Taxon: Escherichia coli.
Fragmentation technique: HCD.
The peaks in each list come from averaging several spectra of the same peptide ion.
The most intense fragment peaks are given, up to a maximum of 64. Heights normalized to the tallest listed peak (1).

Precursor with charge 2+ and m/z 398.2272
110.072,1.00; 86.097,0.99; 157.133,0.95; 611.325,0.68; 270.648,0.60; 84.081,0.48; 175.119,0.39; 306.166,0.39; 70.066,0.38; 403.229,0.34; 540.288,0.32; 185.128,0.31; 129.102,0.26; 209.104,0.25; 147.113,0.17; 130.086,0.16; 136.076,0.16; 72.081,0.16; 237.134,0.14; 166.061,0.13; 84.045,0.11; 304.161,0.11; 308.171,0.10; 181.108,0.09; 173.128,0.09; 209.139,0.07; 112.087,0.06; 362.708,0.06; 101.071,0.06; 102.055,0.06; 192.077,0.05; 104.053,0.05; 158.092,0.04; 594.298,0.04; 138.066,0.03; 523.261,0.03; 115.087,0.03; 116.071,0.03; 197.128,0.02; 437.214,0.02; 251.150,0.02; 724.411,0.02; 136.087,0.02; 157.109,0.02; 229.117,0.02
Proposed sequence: AIAHVER (confidence 0.99)
Elemental formula: C34H58N12O10; Intensity explained: 77%; Cleavages seen: 6 of 6; Protein match: tRNA hydroxylation protein P (trhP, P76403); Position in protein: 271-277; Taxon: Escherichia coli; Order not fixed by the main ion series: none
Peak annotations: 72.081: immonium V; 84.045: immonium E-H2O; 86.097: immonium L/I; 102.055: immonium E; 110.072: immonium H; 112.087: immonium R-NH3; 157.109: y1-H2O; 157.133: a2; 158.092: y1-NH3; 175.119: y1; 181.108: int(AH-CO); 185.128: b2; 209.104: int(AH); 209.139: int(HV-CO); 229.117: int(VE); 237.134: int(HV); 270.648: y4 2+; 304.161: y2; 306.166: y5 2+; 308.171: int(AHV); 362.708: y6 2+; 403.229: y3; 437.214: int(AHVE); 523.261: y4-NH3; 540.288: y4; 594.298: y5-NH3; 611.325: y5; 724.411: y6